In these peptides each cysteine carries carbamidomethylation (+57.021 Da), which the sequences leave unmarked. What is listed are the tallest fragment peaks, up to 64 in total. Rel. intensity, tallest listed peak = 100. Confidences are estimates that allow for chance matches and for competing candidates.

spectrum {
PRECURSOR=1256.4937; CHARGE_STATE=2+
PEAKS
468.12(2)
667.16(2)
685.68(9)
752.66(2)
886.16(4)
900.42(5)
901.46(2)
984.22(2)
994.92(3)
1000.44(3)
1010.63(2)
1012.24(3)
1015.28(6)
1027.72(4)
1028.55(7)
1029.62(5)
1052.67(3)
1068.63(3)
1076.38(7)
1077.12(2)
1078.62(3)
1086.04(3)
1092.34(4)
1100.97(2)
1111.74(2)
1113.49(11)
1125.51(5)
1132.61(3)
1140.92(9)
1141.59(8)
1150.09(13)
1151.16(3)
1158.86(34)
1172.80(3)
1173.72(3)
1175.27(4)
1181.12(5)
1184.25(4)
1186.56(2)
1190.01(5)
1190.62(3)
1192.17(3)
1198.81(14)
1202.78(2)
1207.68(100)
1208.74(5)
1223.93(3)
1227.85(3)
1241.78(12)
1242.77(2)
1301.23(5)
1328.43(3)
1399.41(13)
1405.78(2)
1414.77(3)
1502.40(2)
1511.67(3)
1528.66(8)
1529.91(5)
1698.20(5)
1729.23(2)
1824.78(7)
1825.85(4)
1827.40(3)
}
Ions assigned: 685.68 is b6, 886.16 is y7-H3PO4, 984.22 is y7, 1000.44 is b8, 1015.28 is y8-H3PO4, 1076.38 is b18-H3PO4^2+, 1100.97 is y18-H3PO4^2+, 1113.49 is b9, 1140.92 is b19-H3PO4^2+ or y18-H2O^2+, 1150.09 is y18^2+, 1184.25 is y9, 1207.68 is precursor-H3PO4^2+, 1241.78 is b10, 1242.77 is b10 M+1, 1301.23 is y11-H3PO4, 1399.41 is y11, 1511.67 is b13-NH3, 1528.66 is b13, 1824.78 is b15, 1825.85 is b15 M+1
Putative peptide: NVKPFVEWLQSAES(+79.97)ES(+79.97)EEED
Confidence: 0.98
Also possible: none found
Calculated monoisotopic mass: 2510.9768 Da | Measured neutral mass: 2510.973 Da

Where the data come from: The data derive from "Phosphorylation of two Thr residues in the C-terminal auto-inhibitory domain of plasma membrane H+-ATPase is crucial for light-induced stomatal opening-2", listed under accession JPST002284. In terms of species, the sample is from Arabidopsis thaliana. Recorded for this sample: material: guard cell protoplasts; extract: phosphopeptide enrichment (HAMMOC titania). The proteins had been digested by trypsin. Spectra were acquired on LTQ Orbitrap. The fragment scans are low resolution (about ±0.5 m/z).